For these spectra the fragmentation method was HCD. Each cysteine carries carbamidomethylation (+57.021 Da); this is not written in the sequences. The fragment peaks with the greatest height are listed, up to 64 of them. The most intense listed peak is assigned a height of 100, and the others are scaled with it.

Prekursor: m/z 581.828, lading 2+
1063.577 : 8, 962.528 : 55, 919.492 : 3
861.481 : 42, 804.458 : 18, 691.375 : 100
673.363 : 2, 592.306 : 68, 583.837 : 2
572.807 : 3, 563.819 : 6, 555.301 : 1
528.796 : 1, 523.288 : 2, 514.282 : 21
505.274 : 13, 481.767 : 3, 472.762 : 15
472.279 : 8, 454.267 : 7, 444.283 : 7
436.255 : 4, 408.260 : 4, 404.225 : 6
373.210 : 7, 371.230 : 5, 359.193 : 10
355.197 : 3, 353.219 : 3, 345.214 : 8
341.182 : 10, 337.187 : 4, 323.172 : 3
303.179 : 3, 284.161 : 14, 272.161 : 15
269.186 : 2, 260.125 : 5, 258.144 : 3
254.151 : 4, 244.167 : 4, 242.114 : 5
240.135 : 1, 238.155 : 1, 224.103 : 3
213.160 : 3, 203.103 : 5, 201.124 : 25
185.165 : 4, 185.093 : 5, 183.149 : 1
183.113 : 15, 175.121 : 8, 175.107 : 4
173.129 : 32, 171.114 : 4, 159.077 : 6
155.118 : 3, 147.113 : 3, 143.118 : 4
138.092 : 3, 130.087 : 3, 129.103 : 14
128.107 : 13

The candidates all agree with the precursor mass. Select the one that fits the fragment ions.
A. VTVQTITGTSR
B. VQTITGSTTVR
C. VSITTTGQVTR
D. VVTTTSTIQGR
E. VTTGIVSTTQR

Candidate E. Number of matched b and y ions: 5 for A, 2 for B, 2 for C, 2 for D and 14 for E.

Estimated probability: 0.99
Annotation: y6 = 691.38; y5 = 592.31; y9 = 962.53; y8 = 861.48; a2 = 173.13; b2 = 201.12; y7 = 804.46; b2-H2O = 183.11; int TGI = 272.16; y9-H2O^2 = 472.76; b3-H2O = 284.16; y4 = 505.27; b4-H2O = 341.18; b4 = 359.19; b5 = 472.28; y1 = 175.12; y10 = 1063.58; int TTGI = 373.21; a5 = 444.28; b5-H2O = 454.27; int TG = 159.08; y3 = 404.23; int TT = 203.10; int TGIV = 371.23; int TT-H2O = 185.09; int TTG = 260.13; int TTG-H2O = 242.11; int TGI-H2O = 254.15; int IV-CO = 185.17; int GI-CO = 143.12; y6-H2O^2 = 337.19; int TT-CO = 175.11; int GI = 171.11; int IV = 213.16; y9^2 = 481.77; y2 = 303.18; y10-H2O^2 = 523.29; y6-H2O = 673.36